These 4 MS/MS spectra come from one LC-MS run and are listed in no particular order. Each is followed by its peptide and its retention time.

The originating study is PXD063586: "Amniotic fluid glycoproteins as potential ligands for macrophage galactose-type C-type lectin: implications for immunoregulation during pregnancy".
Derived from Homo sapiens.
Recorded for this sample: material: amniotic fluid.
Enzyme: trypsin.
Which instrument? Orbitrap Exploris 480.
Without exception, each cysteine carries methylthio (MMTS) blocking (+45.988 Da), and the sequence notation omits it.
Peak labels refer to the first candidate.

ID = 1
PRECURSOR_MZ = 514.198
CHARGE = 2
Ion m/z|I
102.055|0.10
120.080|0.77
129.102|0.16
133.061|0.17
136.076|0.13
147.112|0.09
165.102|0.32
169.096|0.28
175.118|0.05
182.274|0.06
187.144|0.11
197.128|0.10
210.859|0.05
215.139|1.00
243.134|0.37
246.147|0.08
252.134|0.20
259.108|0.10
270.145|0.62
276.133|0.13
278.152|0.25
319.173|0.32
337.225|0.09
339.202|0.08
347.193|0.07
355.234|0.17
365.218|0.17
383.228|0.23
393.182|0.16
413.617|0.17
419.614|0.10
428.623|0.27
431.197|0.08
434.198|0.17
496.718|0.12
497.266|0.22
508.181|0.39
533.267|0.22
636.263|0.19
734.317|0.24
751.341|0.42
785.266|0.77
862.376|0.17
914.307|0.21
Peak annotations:
mz,ion
147.112,y1 +K
278.152,y2 +M
393.182,y3 +D
636.263,y6 +GAN[Deamidated]
785.266,y7 +C
914.307,y8 +E
243.134,b2 +LE
129.102,y1-H2O
215.139,a2
102.055,imm E
Best match: LECGAN[Deamidated]DMK (probable)
RT: 20.1 min

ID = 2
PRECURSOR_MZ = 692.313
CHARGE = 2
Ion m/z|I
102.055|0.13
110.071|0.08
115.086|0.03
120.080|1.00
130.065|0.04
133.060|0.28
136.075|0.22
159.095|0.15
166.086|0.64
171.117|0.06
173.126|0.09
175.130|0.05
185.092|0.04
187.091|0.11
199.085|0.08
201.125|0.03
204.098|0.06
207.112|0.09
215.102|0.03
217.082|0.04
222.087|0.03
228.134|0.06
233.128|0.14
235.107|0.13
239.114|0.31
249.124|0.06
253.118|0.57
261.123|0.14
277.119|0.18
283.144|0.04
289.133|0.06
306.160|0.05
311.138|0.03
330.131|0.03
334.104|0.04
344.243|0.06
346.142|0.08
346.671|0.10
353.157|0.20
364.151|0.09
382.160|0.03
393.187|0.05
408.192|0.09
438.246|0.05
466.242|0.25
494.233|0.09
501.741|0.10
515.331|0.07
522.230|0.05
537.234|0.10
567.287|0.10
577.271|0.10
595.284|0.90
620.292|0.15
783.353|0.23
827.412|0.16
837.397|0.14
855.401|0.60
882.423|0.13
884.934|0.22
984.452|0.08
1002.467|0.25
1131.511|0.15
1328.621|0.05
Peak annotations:
mz,ion
166.086,y1 +F
253.118,y2 +S
382.160,y3 +E
239.114,b2 +TH
353.157,b3 +N
466.242,b4 +L
595.284,b5 +E
346.671,b6++ +P
855.401,b7 +Y
1002.467,b8 +F
501.741,b8++
1131.511,b9 +E
235.107,y2-H2O
364.151,y3-H2O
577.271,b5-H2O
837.397,b7-H2O
984.452,b8-H2O
438.246,a4
567.287,a5
217.082,internal ES
228.134,internal NL
233.128,internal PY-CO
249.124,internal FE-CO
261.123,internal PY
277.119,internal FE
283.144,internal YF-CO
311.138,internal YF
408.192,internal PYF
494.233,internal HNLE
537.234,internal EPYF
102.055,imm E
110.071,imm H
120.080,imm F
136.075,imm Y
Best match: THNLEPYFESF (secure)
RT: 51.2 min

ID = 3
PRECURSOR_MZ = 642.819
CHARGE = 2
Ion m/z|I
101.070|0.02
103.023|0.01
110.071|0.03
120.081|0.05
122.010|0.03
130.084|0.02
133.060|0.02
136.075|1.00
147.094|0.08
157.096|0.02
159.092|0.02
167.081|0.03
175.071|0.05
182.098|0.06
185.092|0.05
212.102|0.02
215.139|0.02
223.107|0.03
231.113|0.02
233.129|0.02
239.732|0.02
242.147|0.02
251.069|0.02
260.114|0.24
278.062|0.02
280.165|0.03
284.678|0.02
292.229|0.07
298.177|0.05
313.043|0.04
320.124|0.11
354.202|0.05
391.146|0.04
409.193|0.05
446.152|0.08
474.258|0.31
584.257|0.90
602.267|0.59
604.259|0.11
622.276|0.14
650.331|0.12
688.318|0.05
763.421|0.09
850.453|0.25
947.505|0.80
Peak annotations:
mz,ion
409.193,y3 +CLK
650.331,y5 +LQ
763.421,y6 +L
850.453,y7 +S
947.505,y8 +P
474.258,y8++
175.071,b2 +SS
320.124,b3-H2O
157.096,internal PS-CO
167.081,internal PS-H2O
185.092,internal PS
278.062,internal QC
280.165,internal PSL-H2O
298.177,internal PSL
391.146,internal LQC
688.318,internal PSLLQC
101.070,imm Q
136.075,imm Y
Best match: SSYPSLLQCLK (secure)
RT: 65.5 min

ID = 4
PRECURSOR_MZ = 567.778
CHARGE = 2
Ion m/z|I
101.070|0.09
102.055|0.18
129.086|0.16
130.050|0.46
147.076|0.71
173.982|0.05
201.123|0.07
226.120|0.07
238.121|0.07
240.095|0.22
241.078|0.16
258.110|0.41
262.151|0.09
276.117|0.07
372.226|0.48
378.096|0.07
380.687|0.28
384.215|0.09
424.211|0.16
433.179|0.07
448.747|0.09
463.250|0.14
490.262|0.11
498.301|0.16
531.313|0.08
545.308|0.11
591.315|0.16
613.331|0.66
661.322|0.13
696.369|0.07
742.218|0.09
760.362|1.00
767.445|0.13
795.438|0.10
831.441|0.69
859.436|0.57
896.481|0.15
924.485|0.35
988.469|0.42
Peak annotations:
mz,ion
147.076,y1 +Q
276.117,y2 +E
498.301,b4
613.331,b5 +D
760.362,b6 +M[Oxidation]
380.687,b6++
859.436,b7 +V
988.469,b8 +E
130.050,y1-NH3
258.110,y2-H2O
696.369,b6-CH4SO
795.438,b7-CH4SO
831.441,a7
378.096,internal DDM[Oxidation]
101.070,imm Q
102.055,imm E
Best match: RIIDDM[Oxidation]VEQ (secure)
RT: 11.6 min